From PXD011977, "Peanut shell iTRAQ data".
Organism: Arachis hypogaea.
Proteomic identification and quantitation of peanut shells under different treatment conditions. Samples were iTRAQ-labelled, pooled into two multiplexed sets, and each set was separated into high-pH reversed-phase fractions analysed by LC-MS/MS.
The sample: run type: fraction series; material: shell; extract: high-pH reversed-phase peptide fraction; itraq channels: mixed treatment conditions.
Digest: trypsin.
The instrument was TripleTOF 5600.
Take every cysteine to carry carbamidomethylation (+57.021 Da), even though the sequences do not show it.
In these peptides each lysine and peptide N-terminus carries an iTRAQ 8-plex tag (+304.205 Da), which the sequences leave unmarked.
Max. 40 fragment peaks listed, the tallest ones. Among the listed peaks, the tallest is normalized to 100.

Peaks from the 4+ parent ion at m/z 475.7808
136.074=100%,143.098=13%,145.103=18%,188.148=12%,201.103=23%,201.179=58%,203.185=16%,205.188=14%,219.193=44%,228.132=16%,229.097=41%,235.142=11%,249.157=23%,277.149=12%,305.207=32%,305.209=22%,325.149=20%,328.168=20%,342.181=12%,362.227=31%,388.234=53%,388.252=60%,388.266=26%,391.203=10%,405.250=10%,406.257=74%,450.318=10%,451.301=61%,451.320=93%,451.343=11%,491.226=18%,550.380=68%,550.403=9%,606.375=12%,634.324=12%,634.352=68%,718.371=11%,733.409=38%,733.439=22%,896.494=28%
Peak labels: 451.320: y1 +K, 550.380: y2 +V, 406.257: b1 +T, 634.352: b3 +PM, 733.409: b4 +V, 896.494: b5 +Y, 606.375: a3, 328.168: internal-PMV, 342.181: internal-LNN, 491.226: internal-PMVY, 136.074: imm(Y), 305.209: whole tag
Top candidate: TPMVYLNNIVK
Confidence in the match: 99%
Mods: only the fixed ones
Chemical formula: C73[13C]14H146N20[15N]2O22S
Monoisotopic mass: 1899.1113 Da
Share of listed intensity explained: 45%
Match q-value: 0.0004
Residues the ladder does not order: P2-M3, L6-I9